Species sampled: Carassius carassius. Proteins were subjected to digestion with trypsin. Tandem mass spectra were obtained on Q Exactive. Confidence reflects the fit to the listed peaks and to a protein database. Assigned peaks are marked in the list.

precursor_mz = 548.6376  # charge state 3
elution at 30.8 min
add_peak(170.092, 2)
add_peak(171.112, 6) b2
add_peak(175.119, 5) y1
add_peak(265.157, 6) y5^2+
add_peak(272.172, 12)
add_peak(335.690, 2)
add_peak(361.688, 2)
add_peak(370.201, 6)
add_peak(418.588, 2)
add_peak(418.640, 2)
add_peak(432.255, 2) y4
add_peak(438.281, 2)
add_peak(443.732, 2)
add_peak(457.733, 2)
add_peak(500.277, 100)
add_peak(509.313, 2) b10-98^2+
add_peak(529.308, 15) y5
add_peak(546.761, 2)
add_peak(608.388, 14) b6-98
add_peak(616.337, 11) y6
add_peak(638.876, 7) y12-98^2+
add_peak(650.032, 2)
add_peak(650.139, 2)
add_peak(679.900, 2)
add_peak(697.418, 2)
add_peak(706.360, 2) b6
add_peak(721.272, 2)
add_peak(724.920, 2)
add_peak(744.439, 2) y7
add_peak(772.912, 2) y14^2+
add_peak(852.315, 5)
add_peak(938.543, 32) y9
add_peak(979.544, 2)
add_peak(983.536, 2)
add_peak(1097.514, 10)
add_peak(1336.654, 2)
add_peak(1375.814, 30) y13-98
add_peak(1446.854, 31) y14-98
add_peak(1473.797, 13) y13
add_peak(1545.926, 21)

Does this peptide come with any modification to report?
Yes. To be listed: phosphorylation on T6.

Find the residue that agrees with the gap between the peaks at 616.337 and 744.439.
Observed difference: 128.102. Matching residue: lysine (K). Residue mass: 128.095.

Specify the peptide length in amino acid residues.
The peptide has 15 residues.

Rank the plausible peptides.
VAVVRT(ph)PPKSPGSLR (confidence 0.99)

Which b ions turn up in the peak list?
b2 and b6.

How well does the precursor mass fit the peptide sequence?
The mass error is -0.6 ppm, as the calculated m/z is 548.6379.

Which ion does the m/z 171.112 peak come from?
Ion b2 is the peak at m/z 171.112: the first 2 residues (VA), charge 1+.